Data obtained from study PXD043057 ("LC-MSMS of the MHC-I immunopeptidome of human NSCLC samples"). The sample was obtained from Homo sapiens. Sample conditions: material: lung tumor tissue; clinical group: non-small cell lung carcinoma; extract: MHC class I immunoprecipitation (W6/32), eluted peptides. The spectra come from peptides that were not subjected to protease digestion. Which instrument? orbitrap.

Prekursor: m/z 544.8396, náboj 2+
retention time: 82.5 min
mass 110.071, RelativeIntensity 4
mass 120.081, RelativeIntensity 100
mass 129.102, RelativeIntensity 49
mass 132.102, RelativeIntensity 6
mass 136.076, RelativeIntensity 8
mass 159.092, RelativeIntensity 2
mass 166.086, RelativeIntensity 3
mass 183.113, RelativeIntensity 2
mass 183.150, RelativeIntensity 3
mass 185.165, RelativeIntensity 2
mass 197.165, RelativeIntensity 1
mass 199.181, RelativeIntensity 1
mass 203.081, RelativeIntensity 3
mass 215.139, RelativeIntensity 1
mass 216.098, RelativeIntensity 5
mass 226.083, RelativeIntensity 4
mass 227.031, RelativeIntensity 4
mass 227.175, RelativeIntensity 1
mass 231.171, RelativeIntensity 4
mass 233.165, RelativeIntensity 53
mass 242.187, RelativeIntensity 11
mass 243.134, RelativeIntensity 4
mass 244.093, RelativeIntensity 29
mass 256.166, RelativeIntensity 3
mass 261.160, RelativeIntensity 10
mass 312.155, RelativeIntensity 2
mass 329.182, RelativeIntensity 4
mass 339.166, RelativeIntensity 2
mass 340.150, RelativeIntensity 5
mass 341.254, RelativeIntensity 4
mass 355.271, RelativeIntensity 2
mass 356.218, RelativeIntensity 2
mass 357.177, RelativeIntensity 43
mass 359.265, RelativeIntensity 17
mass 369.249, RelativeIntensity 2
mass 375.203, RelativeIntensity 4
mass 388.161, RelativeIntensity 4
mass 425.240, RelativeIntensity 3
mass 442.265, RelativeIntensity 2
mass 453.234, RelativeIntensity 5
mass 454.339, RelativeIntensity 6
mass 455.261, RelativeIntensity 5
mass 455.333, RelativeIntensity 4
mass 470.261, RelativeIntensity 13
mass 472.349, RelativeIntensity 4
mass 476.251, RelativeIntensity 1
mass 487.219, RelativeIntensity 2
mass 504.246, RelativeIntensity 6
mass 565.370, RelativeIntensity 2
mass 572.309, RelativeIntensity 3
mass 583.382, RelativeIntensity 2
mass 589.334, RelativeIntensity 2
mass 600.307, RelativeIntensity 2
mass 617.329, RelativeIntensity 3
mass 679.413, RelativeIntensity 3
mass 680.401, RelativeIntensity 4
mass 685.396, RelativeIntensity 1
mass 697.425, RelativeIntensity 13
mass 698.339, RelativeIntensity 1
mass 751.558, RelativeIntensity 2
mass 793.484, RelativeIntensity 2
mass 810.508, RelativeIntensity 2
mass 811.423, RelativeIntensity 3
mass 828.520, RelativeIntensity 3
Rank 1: FLNELIKVL
Assignment confidence: 99%
Other contenders: none
PTMs: none
Molecular formula: C53H89N11O13
Precursor mass error: +0.5 ppm
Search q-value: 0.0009
Organism: Homo sapiens
Measured neutral mass: 1087.665 Da
Order not shown by the fragments: F1-L2
Peak annotations: F immonium = 120.081, y1 = 132.102, LI-CO internal = 199.181, EL-CO internal = 215.139, NE-CO internal = 216.098, NE-H2O internal = 226.083, LI internal = 227.175, y2 = 231.171, a2 = 233.165, IK internal = 242.187, EL internal = 243.134, NE internal = 244.093, b2 = 261.160, LNE-H2O internal = 339.166, y3-H2O = 341.254, LIK internal = 355.271, ELI internal = 356.218, LNE internal = 357.177, y3 = 359.265, b3 = 375.203, y4-H2O = 454.339, LNEL internal = 470.261, y4 = 472.349, a4 = 476.251, b4-NH3 = 487.219, b4 = 504.246, a5 = 589.334, b5-NH3 = 600.307, b5 = 617.329, y7-H2O = 810.508, y7 = 828.520